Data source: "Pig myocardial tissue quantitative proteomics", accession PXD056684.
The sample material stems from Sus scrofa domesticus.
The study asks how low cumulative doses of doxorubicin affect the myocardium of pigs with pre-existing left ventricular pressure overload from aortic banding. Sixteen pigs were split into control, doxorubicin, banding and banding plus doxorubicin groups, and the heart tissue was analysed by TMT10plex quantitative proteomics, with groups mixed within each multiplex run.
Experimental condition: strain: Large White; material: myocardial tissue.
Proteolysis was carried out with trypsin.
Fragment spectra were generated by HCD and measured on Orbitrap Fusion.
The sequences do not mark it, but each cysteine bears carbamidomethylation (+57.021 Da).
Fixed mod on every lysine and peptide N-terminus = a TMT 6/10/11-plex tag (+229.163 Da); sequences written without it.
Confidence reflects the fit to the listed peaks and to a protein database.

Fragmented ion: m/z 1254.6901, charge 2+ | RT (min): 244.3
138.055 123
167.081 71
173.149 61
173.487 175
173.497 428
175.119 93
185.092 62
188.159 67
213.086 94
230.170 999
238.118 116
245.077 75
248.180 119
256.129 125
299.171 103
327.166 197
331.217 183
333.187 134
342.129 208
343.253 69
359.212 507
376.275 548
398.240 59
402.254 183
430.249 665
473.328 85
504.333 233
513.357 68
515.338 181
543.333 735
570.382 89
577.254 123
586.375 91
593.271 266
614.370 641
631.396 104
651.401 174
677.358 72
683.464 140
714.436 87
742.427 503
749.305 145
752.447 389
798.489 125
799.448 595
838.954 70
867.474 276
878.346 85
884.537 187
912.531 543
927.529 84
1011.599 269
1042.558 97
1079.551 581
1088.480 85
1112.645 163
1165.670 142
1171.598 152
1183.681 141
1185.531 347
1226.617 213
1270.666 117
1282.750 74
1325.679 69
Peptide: EALAQGLVTAVFPDDTFQK
Chance of being right: 0.99
Modifications: only the fixed ones
Explained intensity: 69%
Backbone bonds with an ion: 17 of 18
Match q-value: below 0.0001
Measured neutral mass: 2507.366 Da
Fragment annotation: {"int. PD-CO": 185.092, "int. PD": 213.086, "tag ion": 230.170, "int. QGL": 299.171, "a1": 331.217, "b1": 359.212, "y1": 376.275, "int. QGLV": 398.240, "a2": 402.254, "b2": 430.249, "y2": 504.333, "a3": 515.338, "b3": 543.333, "a4": 586.375, "b4": 614.370, "y3": 651.401, "a5": 714.436, "b5": 742.427, "y4": 752.447, "b6": 799.448, "y5": 867.474, "a7": 884.537, "b7": 912.531, "b8": 1011.599, "y7": 1079.551, "b9": 1112.645, "b10-H2O": 1165.670, "b10": 1183.681, "y8": 1226.617, "b11": 1282.750, "y9": 1325.679}
Probable co-eluting peptide: LGLGIDEDEVTAEEPSAAVPDEIPPLEGDEDASR (3+), giving y1 175.119, y3 333.187, b3 513.357, b4 570.382, y5 577.254, b5 683.464, y7 749.305, b6 798.489, y8 878.346, b7 927.529, b8 1042.558, y10 1088.480, b9 1171.598, y11 1185.531, b10 1270.666